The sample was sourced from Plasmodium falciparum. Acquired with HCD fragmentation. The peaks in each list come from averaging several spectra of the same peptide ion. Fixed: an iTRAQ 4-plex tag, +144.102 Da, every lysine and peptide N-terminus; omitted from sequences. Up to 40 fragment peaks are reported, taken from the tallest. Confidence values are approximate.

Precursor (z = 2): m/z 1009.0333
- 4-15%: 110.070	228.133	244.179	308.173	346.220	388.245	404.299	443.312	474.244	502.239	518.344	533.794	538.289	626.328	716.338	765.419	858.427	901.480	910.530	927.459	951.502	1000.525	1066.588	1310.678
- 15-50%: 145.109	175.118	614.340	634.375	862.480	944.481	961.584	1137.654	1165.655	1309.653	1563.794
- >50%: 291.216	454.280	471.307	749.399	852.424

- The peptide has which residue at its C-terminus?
  That is lysine (K).

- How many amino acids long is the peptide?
  15 residues in total.

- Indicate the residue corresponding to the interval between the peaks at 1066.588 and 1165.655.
  The gap comes to 99.067. The residue that fits is valine (V), residue mass 99.068.

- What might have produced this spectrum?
  - SRPEPQVQVPEGDYK, 99%

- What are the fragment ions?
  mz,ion
291.22,y1+
454.28,y2+
626.33,y4+
852.42,y6+
951.50,y7+
388.25,b2+
614.34,b4+
1066.59,b8+
533.79,b8++
1165.66,b9+
1563.79,b13+
1137.65,a9+
1000.53,prec-NH3++
228.13,internal-QV
145.11,whole tag

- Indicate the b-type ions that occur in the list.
  b2, b4, b8, b9 and b13.